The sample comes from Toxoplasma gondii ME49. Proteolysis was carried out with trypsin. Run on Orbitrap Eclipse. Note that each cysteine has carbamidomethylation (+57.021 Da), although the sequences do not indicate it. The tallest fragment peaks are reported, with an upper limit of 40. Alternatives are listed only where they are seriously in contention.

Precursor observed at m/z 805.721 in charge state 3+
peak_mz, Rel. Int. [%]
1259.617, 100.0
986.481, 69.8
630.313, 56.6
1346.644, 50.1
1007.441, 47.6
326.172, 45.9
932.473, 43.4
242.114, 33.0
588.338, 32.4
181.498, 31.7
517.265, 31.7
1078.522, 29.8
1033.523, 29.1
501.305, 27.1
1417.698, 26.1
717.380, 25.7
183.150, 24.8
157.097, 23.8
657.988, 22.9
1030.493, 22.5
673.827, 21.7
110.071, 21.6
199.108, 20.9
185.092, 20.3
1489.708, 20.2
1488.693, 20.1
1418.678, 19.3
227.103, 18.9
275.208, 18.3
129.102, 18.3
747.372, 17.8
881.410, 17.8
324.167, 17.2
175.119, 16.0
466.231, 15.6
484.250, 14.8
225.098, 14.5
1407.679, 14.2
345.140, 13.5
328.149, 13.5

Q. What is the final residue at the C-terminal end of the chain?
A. K, that is, lysine.

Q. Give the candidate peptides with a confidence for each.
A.
1) ASTPSPLDSAAASPETSQESPEKK (confidence 99%)

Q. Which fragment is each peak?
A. 129.102 is y1-H2O, 157.097 is internal PS-CO, 185.092 is internal PS, 199.108 is internal TP, 227.103 is internal PE, 242.114 is b3-H2O, 275.208 is y2, 326.172 is internal PLD, 328.149 is internal PET, 345.140 is internal SQE, 501.305 is y4, 517.265 is y9 2+, 588.338 is y5, 630.313 is y11 2+, 673.827 is y12 2+, 717.380 is y6, 881.410 is y17 2+, 932.473 is y8, 986.481 is y19 2+, 1033.523 is y9, 1078.522 is y21 2+, 1259.617 is y11, 1346.644 is y12, 1417.698 is y13

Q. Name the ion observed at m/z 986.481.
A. mz=986.481; ion=y19 2+; description=the last 19 residues (PLDSAAASPETSQESPEKK), charge 2+